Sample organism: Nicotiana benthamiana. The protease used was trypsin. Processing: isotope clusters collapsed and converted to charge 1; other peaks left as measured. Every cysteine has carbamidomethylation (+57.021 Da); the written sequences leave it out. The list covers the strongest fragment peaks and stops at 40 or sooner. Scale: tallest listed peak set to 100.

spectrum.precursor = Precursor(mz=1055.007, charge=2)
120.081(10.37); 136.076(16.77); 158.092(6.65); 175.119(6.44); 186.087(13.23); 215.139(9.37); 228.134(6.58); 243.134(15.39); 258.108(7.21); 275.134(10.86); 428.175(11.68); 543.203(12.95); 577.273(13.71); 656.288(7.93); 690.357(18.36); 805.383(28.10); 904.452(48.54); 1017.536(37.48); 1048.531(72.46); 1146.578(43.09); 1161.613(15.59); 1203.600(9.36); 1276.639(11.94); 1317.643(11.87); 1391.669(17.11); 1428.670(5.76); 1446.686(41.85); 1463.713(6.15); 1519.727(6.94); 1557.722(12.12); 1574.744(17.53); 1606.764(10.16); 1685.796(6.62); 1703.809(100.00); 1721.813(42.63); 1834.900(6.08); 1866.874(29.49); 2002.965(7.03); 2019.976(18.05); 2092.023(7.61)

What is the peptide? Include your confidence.
ELYPSQDDLPYEEELLR
Assignment confidence: 99%
Not ruled out: none found

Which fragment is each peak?
175.119 [y1 +R]; 1048.531 [y8]; 1161.613 [y9 +L]; 1276.639 [y10 +D]; 1391.669 [y11 +D]; 1519.727 [y12 +Q]; 1606.764 [y13 +S]; 1703.809 [y14 +P]; 1866.874 [y15 +Y]; 243.134 [b2 +EL]; 158.092 [y1-NH3]; 1685.796 [y14-H2O]; 215.139 [a2]; 428.175 [internal PSQD]; 543.203 [internal PSQDD]; 656.288 [internal PSQDDL]; 136.076 [Y immonium]

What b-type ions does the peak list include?
b2.

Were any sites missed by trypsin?
No missed cleavages.